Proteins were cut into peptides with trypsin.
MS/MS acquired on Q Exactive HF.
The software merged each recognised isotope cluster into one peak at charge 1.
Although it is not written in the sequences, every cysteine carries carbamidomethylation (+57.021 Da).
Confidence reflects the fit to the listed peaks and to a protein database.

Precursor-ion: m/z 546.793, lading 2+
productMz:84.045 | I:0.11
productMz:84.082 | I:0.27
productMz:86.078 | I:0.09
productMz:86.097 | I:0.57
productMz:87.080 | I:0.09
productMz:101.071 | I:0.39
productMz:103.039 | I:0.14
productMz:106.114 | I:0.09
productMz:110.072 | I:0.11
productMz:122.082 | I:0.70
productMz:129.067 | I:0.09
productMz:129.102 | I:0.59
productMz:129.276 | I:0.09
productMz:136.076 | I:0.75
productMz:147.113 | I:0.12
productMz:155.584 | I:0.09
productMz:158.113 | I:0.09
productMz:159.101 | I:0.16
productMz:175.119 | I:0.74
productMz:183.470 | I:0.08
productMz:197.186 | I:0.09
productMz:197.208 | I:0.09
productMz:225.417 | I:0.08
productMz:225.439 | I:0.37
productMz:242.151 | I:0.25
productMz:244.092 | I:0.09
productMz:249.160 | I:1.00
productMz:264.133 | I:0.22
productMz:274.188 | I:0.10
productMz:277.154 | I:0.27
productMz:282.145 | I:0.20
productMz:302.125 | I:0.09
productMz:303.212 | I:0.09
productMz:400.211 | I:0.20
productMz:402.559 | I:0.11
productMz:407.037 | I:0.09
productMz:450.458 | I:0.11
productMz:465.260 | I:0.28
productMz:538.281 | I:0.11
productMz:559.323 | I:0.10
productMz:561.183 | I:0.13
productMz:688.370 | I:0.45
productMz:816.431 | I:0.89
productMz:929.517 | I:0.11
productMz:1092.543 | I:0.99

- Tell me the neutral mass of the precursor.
  Mass (neutral) 1091.571 Da, computed as (m/z − 1.00728) × 2.

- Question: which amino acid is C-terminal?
  R, arginine.

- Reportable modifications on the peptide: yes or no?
  No, none to report.

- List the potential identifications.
  YLQEQQKR (confidence 99%)

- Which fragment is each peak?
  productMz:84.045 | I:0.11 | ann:immonium E-H2O
productMz:84.082 | I:0.27 | ann:immonium K-NH3
productMz:86.078 | I:0.09 | ann:n/a
productMz:86.097 | I:0.57 | ann:immonium L/I
productMz:87.080 | I:0.09 | ann:n/a
productMz:101.071 | I:0.39 | ann:immonium Q
productMz:103.039 | I:0.14 | ann:n/a
productMz:106.114 | I:0.09 | ann:n/a
productMz:110.072 | I:0.11 | ann:n/a
productMz:122.082 | I:0.70 | ann:n/a
productMz:129.067 | I:0.09 | ann:n/a
productMz:129.102 | I:0.59 | ann:n/a
productMz:129.276 | I:0.09 | ann:n/a
productMz:136.076 | I:0.75 | ann:immonium Y
productMz:147.113 | I:0.12 | ann:n/a
productMz:155.584 | I:0.09 | ann:n/a
productMz:158.113 | I:0.09 | ann:n/a
productMz:159.101 | I:0.16 | ann:n/a
productMz:175.119 | I:0.74 | ann:y1
productMz:183.470 | I:0.08 | ann:n/a
productMz:197.186 | I:0.09 | ann:n/a
productMz:197.208 | I:0.09 | ann:n/a
productMz:225.417 | I:0.08 | ann:n/a
productMz:225.439 | I:0.37 | ann:n/a
productMz:242.151 | I:0.25 | ann:internal LQ
productMz:244.092 | I:0.09 | ann:n/a
productMz:249.160 | I:1.00 | ann:a2
productMz:264.133 | I:0.22 | ann:n/a
productMz:274.188 | I:0.10 | ann:n/a
productMz:277.154 | I:0.27 | ann:b2
productMz:282.145 | I:0.20 | ann:n/a
productMz:302.125 | I:0.09 | ann:n/a
productMz:303.212 | I:0.09 | ann:y2
productMz:400.211 | I:0.20 | ann:y6-NH3 2+
productMz:402.559 | I:0.11 | ann:n/a
productMz:407.037 | I:0.09 | ann:n/a
productMz:450.458 | I:0.11 | ann:n/a
productMz:465.260 | I:0.28 | ann:y7 2+
productMz:538.281 | I:0.11 | ann:prec-NH3 2+
productMz:559.323 | I:0.10 | ann:y4
productMz:561.183 | I:0.13 | ann:n/a
productMz:688.370 | I:0.45 | ann:y5
productMz:816.431 | I:0.89 | ann:y6
productMz:929.517 | I:0.11 | ann:y7
productMz:1092.543 | I:0.99 | ann:n/a